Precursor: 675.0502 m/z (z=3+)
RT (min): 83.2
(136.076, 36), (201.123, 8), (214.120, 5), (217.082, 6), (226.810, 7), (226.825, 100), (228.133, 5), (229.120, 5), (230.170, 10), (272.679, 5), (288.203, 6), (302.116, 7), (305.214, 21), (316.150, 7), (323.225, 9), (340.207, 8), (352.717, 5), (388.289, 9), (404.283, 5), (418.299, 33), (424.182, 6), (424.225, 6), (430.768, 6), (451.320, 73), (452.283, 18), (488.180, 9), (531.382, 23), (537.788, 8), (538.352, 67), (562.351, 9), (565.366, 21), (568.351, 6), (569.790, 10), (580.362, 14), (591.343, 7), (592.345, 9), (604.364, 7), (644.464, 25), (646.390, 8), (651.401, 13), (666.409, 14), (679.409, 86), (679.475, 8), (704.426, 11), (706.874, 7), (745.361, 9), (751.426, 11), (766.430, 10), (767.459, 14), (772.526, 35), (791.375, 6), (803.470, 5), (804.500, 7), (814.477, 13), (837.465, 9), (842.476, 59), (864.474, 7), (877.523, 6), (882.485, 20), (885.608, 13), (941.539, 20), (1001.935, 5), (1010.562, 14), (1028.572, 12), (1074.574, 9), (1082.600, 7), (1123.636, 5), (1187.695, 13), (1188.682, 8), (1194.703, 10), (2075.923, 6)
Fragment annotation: 451.32: y1 +K[+304.2071]; 538.35: y2 +S; 666.41: y3 +Q; 767.46: y4 +T; 882.49: y5 +D; 1082.60: y7 +SL; 591.34: y8++ +V; 452.28: b1 +[+304.2071]-F; 565.37: b2 +L; 679.41: b3 +N; 842.48: b4 +Y; 941.54: b5 +V; 1028.57: b6 +S; 864.47: y5-H2O; 1010.56: b6-H2O; 814.48: a4; 201.12: int. SL; 217.08: int. DT; 228.13: int. LN; 229.12: int. LD; 316.15: int. SLD; 136.08: imm(Y); 305.21: tag ion
Hits:
1. [+304.2071]-FLNYVSLDTQSK[+304.2071]	0.99
Formula: C80[13C]14H149N17[15N]4O27
Calculated monoisotopic mass: 2022.1283 Da
Error: +0.2 ppm
Bond coverage: 11 of 11
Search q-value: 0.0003
Precursor neutral mass: 2022.129 Da
Residues the ladder does not order: none

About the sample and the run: Proteolysis was carried out with trypsin. Run on Orbitrap Fusion Lumos.